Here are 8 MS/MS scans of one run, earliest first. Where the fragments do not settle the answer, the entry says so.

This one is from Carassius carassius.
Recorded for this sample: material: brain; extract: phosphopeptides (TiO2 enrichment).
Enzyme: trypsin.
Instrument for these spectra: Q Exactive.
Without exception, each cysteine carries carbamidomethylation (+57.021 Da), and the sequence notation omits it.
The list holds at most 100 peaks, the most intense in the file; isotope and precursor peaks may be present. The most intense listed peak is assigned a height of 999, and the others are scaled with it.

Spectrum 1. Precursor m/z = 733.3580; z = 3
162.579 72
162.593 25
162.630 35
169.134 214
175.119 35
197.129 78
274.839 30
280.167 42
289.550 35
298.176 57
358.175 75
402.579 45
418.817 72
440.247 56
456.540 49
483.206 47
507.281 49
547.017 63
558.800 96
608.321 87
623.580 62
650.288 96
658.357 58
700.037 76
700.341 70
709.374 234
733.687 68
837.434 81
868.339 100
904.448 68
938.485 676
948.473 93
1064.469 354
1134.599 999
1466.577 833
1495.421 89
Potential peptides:
  TSTS[Phospho]PAKDPVPVTQTTSATTK (prob. 0.60)
  TS[Phospho]TSPAKDPVPVTQTTSATTK (prob. 0.10)
  TST[Phospho]SPAKDPVPVTQTTSATTK (prob. 0.10)
  T[Phospho]STSPAKDPVPVTQTTSATTK (prob. 0.05)
Localization is not certain.
Fragment annotation for the first candidate:
* 507.281 = y5
* 608.321 = y6
* 709.374 = y7
* 837.434 = y8
* 938.485 = y9
* 1134.599 = y11
* 868.339 = b8
* 483.206 = b9^2
* 1064.469 = b10
* 558.800 = y11-H2O^2
* 169.134 = internal PV-CO
* 197.129 = internal PV
* 280.167 = internal PVT-H2O
* 298.176 = internal PVT

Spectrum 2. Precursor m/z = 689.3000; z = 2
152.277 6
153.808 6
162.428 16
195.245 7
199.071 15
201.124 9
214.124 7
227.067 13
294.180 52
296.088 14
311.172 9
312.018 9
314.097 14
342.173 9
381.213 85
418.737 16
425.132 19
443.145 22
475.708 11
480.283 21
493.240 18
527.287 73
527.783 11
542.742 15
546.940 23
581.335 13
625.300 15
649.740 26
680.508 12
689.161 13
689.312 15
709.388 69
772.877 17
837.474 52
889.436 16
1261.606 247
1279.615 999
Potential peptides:
  [Acetyl]-S[Phospho]DSEKQTVSFK (prob. 0.95)
Calculated monoisotopic mass: 1376.5861 Da; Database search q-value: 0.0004; Protein: High mobility group protein HMG-I/HMG-Y (LOC113104105, A0A6P6PLB2)
Fragment annotation:
* 294.180 = y2
* 381.213 = y3
* 480.283 = y4
* 581.335 = y5
* 709.388 = y6
* 837.474 = y7
* 527.287 = y9^2
* 227.067 = b2-H3PO4
* 314.097 = b3-H3PO4
* 443.145 = b4-H3PO4

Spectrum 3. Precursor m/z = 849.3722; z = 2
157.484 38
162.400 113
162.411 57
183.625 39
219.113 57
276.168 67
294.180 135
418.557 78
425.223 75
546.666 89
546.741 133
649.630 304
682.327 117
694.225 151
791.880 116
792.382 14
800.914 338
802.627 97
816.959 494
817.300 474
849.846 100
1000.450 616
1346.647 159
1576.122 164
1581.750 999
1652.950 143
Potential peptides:
  FASS[Phospho]PKPNNSYMFK (prob. 0.65)
  FAS[Phospho]SPKPNNSYMFK (prob. 0.20)
Localization is not certain.
Fragment annotation for the first candidate:
* 294.180 = y2
* 425.223 = y3
* 1000.450 = y8
* 219.113 = b2
* 276.168 = y2-H2O

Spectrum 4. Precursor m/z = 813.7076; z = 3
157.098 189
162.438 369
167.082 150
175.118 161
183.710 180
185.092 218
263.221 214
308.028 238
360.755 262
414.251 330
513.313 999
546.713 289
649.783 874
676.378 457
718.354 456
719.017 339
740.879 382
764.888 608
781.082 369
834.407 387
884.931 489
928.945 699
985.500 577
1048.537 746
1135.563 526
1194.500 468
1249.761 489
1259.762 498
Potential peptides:
  STPSLSTYS[Phospho]DGKSPSSTYVAAPR (prob. 0.60)
  STPSLSTYSDGKS[Phospho]PSSTYVAAPR (prob. 0.10)
  STPSLST[Phospho]YSDGKSPSSTYVAAPR (prob. 0.05)
Localization is not certain.
Fragment annotation for the first candidate:
* 175.118 = y1
* 414.251 = y4
* 513.313 = y5
* 676.378 = y6
* 1048.537 = y10
* 1135.563 = y11
* 718.354 = y14^2
* 834.407 = y16-H3PO4^2
* 884.931 = y17-H3PO4^2

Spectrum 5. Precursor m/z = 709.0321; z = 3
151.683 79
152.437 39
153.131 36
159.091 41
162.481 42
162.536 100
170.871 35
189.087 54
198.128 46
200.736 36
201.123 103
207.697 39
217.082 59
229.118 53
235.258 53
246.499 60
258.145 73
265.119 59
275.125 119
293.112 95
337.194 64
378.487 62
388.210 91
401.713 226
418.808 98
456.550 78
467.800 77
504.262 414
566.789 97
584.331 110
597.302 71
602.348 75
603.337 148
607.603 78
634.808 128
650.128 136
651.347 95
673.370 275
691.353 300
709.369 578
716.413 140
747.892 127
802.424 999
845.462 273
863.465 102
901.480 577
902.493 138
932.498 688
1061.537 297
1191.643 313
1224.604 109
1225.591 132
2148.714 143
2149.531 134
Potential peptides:
  HHITIAEVYESELVDIEK (prob. 0.99)
Calculated monoisotopic mass: 2124.0739 Da; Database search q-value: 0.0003
Fragment annotation:
* 504.262 = y4
* 603.337 = y5
* 716.413 = y6
* 845.462 = y7
* 932.498 = y8
* 1061.537 = y9
* 1224.604 = y10
* 275.125 = b2
* 388.210 = b3
* 602.348 = b5
* 673.370 = b6
* 337.194 = b6^2
* 802.424 = b7
* 401.713 = b7^2
* 901.480 = b8
* 597.302 = b10^2
* 258.145 = y2-H2O
* 584.331 = b5-H2O
* 189.087 = internal ES-CO
* 201.123 = internal EV-CO
* 217.082 = internal ES
* 229.118 = internal EV
* 265.119 = internal YE-CO
* 293.112 = internal YE

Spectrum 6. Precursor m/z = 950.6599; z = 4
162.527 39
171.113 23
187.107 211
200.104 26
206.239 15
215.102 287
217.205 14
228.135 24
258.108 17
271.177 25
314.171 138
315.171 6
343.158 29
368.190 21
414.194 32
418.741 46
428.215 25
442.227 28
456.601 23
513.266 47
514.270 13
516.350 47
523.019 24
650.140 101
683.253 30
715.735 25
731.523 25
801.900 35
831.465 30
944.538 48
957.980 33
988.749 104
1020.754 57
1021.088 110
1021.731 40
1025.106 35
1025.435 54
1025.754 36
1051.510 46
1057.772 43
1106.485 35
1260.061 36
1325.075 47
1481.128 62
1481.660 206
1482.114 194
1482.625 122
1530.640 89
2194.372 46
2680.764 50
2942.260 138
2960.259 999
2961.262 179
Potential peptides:
  DVVAGAVEPTDEECEWQS[Phospho]DREEEDLAEDLQKK (prob. 0.75)
  DVVAGAVEPT[Phospho]DEECEWQSDREEEDLAEDLQKK (prob. 0.10)
Localization is not certain.
Protein: Nucleosome assembly protein 1-like 4 isoform X1 (LOC113043583, A0A6P6JGU0)
Fragment annotation for the first candidate:
* 516.350 = y4
* 944.538 = y8
* 801.900 = y13^2
* 215.102 = b2
* 314.171 = b3
* 442.227 = b5
* 513.266 = b6
* 1260.061 = y20-H3PO4^2
* 1481.128 = y24-H3PO4^2
* 187.107 = a2
* 200.104 = internal AGA
* 228.135 = internal VAG
* 315.171 = b3 13C
* 514.270 = b6 13C

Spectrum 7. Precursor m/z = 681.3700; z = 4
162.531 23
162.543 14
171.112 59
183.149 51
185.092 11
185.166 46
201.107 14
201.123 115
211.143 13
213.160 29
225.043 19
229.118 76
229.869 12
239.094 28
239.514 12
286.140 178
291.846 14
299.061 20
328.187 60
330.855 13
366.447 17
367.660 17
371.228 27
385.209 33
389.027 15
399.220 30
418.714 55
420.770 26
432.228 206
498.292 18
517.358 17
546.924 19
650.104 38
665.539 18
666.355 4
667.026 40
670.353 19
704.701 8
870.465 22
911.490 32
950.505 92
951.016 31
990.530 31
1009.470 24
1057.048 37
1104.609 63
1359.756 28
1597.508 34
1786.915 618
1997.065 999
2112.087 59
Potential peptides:
  GLDIVLDPLGGSDTHKGFNLLKPMGK (prob. 0.90)
Calculated monoisotopic mass: 2721.4524 Da; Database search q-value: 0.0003; Protein: Synaptic vesicle membrane protein VAT-1 homolog (LOC113044145, A0A6P6JIR9)
Fragment annotation:
* 432.228 = y4
* 1104.609 = y10
* 1786.915 = y17
* 950.505 = y18^2
* 1997.065 = y19
* 666.355 = y19^3
* 2112.087 = y20
* 704.701 = y20^3
* 171.112 = b2
* 286.140 = b3
* 399.220 = b4
* 498.292 = b5
* 990.530 = y19-NH3^2
* 371.228 = a4
* 183.149 = internal PL-CO
* 185.166 = internal IV-CO
* 201.123 = internal LD-CO
* 211.143 = internal PL
* 213.160 = internal IV
* 229.118 = internal LD
* 328.187 = internal DIV

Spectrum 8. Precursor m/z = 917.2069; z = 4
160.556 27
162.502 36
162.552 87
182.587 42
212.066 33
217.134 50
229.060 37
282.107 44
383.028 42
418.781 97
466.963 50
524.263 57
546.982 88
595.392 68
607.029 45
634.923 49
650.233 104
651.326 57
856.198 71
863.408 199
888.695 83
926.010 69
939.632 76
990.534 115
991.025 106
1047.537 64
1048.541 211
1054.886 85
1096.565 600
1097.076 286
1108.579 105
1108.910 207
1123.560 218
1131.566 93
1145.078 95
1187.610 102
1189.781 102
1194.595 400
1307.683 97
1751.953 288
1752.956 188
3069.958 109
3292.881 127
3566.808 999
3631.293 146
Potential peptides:
  FPYSRPDFLALS[Phospho]PDEVECSADHISRPILILK (prob. 0.90)
Calculated monoisotopic mass: 3664.8001 Da; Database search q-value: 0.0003; Protein: Protein phosphatase 1H (LOC113066625, A0A6P6MDB0)
Fragment annotation:
* 939.632 = y8
* 1189.781 = y10
* 595.392 = y10^2
* 1751.953 = y15
* 926.010 = y16^2
* 990.534 = y17^2
* 1096.565 = y19^2
* 651.326 = b5
* 863.408 = b7
* 1123.560 = b9
* 1194.595 = b10
* 1307.683 = b11
* 217.134 = a2
* 1097.076 = y19^2 13C
* 1752.956 = y15 13C